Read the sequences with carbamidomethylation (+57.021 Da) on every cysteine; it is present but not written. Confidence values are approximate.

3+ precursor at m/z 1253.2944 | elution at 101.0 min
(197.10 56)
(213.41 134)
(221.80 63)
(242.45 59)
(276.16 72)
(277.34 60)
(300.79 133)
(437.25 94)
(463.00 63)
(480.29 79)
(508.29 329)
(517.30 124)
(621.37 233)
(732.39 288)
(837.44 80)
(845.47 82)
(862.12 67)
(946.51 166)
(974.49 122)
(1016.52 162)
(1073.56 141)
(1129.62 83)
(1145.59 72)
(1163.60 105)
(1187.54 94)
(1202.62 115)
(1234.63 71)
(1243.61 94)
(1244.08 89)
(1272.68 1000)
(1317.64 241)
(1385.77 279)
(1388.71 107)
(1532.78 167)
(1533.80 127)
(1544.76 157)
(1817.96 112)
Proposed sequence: VISHAISEHVEDAGVHSGDATLM[+15.9949]LPTQTISQGAIEK
Match confidence: 0.99
Mods: oxidation on M23
Molecular formula: C160H261N45O57S
Error: -0.4 ppm
Share of listed intensity explained: 72%
Bonds covered: 18 of 35
Protein match: Carbamoyl-phosphate synthase [ammonia], mitochondrial (Cps1, P07756)
Species: Rattus norvegicus
Precursor neutral mass: 3756.861 Da
Residues whose order the peaks leave open: V1-H4, S7-E8, A13-V15, H16-D19, A20-L22, P25-Q27, S30-Q31, G32-I34, E35-K36
Explained peaks: 276.16 y2 | 517.30 y5 | 732.39 y7 | 845.47 y8 | 946.51 y9 | 1272.68 y12 | 1385.77 y13 | 1532.78 y14 | 1817.96 y17 | 437.25 b4 | 508.29 b5 | 621.37 b6 | 837.44 b8 | 974.49 b9 | 1073.56 b10 | 1202.62 b11 | 1317.64 b12 | 1544.76 b15 | 1243.61 b24^2 | 480.29 a5

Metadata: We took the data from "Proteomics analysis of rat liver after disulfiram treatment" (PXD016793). The material is from Rattus norvegicus. Conditions of this sample: strain: Sprague-Dawley; material: liver; treatment: none (standard diet alone); dose: 0 mg/kg body weight; medium: standard diet; time: 12 weeks. The sample was digested using trypsin. These are HCD spectra acquired on Q Exactive.